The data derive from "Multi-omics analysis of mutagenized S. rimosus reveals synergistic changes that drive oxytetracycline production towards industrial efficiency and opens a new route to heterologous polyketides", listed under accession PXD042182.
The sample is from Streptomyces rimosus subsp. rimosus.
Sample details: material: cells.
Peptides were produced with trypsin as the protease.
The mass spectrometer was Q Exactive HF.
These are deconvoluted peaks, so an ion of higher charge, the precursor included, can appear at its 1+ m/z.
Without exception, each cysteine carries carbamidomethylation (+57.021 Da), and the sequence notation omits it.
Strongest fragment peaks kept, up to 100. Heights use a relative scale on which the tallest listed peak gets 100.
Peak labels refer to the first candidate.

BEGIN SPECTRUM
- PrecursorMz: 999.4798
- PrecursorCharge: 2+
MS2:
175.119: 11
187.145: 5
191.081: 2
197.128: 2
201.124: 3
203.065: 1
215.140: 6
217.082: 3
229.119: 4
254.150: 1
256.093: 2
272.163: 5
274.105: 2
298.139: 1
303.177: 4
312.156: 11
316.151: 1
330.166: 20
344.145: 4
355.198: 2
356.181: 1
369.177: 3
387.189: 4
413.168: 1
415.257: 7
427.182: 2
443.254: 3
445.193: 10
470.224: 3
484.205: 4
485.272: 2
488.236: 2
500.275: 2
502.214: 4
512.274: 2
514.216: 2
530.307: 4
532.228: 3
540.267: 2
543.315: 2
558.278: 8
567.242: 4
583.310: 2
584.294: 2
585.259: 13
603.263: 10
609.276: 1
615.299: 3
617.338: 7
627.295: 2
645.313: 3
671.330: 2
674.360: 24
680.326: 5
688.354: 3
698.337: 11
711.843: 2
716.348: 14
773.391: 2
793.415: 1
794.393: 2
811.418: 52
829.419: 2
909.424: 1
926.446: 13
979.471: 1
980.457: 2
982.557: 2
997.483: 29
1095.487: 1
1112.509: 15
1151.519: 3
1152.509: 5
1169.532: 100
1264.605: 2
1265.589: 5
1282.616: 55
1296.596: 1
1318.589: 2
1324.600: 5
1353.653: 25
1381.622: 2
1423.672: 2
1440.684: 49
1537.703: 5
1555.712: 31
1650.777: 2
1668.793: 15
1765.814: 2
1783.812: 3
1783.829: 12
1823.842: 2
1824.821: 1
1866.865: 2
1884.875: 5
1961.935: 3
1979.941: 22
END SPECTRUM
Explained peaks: y1 at 175.12 | a2 at 187.15 | b2-H2O at 197.13 | internal DL-CO at 201.12 | internal DS at 203.07 | b2 at 215.14 | internal TD at 217.08 | internal DL at 229.12 | internal SAI-H2O at 254.15 | internal DSA-H2O at 256.09 | internal SAI at 272.16 | internal DSA at 274.11 | internal LDS-H2O at 298.14 | y2 at 303.18 | b3-H2O at 312.16 | internal LDS at 316.15 | b3 at 330.17 | internal DLD at 344.15 | internal LDSA at 387.19 | a4 at 415.26 | b4 at 443.25 | internal TDLD at 445.19 | y4 at 530.31 | b5-H2O at 540.27 | b5 at 558.28 | y5 at 617.34 | b6-H2O at 627.30 | b6 at 645.31 | y6 at 674.36 | a7 at 688.35 | b7-H2O at 698.34 | y14-H2O++ at 711.84 | b7 at 716.35 | y7-H2O at 793.42 | y7-NH3 at 794.39 | y7 at 811.42 | y8-NH3 at 909.42 | y8 at 926.45 | y9-H2O at 979.47 | y9-NH3 at 980.46 | y9 at 997.48 | y10-NH3 at 1095.49 | y10 at 1112.51 | y11-H2O at 1151.52 | y11-NH3 at 1152.51 | y11 at 1169.53 | y12-H2O at 1264.61 | y12-NH3 at 1265.59 | y12 at 1282.62 | b13 at 1324.60 | y13 at 1353.65 | b14 at 1381.62 | y14 at 1440.68 | y15-H2O at 1537.70 | y15 at 1555.71 | y16-H2O at 1650.78 | y16 at 1668.79 | y17-H2O at 1765.81 | y17 at 1783.81 | b18 at 1823.84 | y18-H2O at 1866.87 | y18 at 1884.88
Ranking: {"LTDLDSAIGDADHGSNLQR": 0.99}
PTMs: none; Elemental formula: C81H132N26O33; Monoisotopic mass: 1996.9450 Da; Precursor error: +0.0 ppm; Intensity explained: 83%; Backbone bonds with an ion: 17 of 18; Protein: PTS-dependent dihydroxyacetone kinase, ADP-binding subunit DhaL (dhaL, A0ABY3ZG24); Residues: 29-47; Protein's organism: Streptomyces rimosus; Residues the ladder does not order: N16-L17